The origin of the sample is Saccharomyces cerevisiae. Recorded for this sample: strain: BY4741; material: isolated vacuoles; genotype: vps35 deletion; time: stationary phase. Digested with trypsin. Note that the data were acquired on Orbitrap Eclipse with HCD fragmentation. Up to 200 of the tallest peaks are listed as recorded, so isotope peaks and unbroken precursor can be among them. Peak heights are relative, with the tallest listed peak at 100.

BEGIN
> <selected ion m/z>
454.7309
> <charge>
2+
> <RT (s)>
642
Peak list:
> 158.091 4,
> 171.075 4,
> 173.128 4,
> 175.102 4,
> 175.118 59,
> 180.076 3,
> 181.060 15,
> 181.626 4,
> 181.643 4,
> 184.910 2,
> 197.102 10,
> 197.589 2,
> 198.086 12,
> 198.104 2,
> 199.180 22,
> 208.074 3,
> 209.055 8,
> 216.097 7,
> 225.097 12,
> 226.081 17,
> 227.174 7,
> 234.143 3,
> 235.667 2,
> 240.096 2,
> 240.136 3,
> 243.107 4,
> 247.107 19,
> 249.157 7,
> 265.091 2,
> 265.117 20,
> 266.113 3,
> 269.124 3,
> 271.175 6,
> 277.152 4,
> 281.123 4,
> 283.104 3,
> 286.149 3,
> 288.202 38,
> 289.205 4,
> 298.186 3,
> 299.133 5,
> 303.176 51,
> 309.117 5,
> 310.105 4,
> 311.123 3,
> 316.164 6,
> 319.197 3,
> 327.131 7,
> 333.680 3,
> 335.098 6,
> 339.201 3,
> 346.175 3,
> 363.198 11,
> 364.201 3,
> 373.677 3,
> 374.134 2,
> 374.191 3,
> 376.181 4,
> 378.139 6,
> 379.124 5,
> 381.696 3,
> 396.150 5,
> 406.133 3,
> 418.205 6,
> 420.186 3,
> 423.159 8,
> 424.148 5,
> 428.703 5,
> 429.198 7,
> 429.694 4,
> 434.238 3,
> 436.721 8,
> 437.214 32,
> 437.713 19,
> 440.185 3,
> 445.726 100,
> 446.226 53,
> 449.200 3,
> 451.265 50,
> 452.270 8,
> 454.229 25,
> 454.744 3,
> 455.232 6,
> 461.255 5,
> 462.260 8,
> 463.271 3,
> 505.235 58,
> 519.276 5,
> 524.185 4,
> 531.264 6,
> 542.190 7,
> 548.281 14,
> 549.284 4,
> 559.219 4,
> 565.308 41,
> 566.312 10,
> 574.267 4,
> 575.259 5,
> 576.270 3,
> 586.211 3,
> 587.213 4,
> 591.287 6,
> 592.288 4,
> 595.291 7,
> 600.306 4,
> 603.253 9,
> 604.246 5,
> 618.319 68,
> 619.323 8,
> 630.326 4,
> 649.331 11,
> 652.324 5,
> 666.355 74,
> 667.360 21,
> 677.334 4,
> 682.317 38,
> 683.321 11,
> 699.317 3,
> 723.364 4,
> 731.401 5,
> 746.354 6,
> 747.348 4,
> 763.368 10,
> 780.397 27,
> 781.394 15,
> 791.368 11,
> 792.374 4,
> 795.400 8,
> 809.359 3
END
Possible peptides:
1. QNTNYLR: 99%
Modifications: none
Formula: C38H61N13O13
Share of listed intensity explained: 46%
Bond coverage: 6 of 6
From protein: Serine/threonine-protein kinase VPS15 (VPS15, P22219)
Taxon: Saccharomyces cerevisiae
Measured neutral mass: 907.447 Da
Residues the ladder does not order: none
Fragment ions:
158.091 y1-NH3
175.118 y1
198.086 internal NT-H2O
216.097 internal NT
225.097 b2-H2O
226.081 b2-NH3
243.107 b2
249.157 internal YL-CO
271.175 y2-NH3
277.152 internal YL
288.202 y2
289.205 y2 13C
316.164 a3
327.131 b3-NH3
333.680 y5(2+)
381.696 y6-H2O(2+)
434.238 y3-NH3
440.185 b4-H2O
445.726 parent-H2O(2+)
446.226 parent-H2O(2+) 13C
451.265 y3
452.270 y3 13C
548.281 y4-NH3
549.284 y4-NH3 13C
565.308 y4
566.312 y4 13C
603.253 b5-H2O
649.331 y5-NH3
666.355 y5
667.360 y5 13C
763.368 y6-NH3
780.397 y6
781.394 y6 13C